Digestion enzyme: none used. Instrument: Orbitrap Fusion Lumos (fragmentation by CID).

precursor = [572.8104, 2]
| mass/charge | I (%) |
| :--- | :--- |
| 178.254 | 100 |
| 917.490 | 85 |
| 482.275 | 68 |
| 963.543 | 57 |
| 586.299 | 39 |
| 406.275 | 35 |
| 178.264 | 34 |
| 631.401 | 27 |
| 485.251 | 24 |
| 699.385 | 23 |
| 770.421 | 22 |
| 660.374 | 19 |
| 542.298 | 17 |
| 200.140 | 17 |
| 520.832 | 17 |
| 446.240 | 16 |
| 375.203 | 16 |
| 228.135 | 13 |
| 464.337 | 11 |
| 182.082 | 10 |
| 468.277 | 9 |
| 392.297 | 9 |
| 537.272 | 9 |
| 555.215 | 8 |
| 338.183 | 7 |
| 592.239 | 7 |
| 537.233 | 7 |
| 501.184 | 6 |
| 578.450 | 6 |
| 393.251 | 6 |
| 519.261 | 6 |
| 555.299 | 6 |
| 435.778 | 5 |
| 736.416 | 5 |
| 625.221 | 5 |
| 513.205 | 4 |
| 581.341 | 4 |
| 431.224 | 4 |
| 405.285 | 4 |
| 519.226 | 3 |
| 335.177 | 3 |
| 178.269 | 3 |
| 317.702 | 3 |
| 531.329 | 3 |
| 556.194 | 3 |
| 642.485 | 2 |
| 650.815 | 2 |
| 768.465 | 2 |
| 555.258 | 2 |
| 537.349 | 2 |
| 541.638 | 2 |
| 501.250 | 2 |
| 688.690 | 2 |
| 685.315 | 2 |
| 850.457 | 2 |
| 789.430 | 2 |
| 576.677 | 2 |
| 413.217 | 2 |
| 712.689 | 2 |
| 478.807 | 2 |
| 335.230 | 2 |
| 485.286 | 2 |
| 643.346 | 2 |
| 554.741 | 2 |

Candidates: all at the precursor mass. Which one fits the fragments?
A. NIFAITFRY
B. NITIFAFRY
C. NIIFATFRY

The answer is NIFAITFRY, option A. For the b and y ions, the match counts are 13 for A, 8 for B and 9 for C.

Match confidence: 99%
Ion assignments: y1 182.082; a2 200.140; b2 228.135; y2 338.183; b3 375.203; b4 446.240; b8^2 482.275; y3 485.251; b5-NH3 542.298; y4 586.299; b6-NH3 643.346; b6 660.374; y5 699.385; y6 770.421; b7-H2O 789.430; y7 917.490; b8 963.543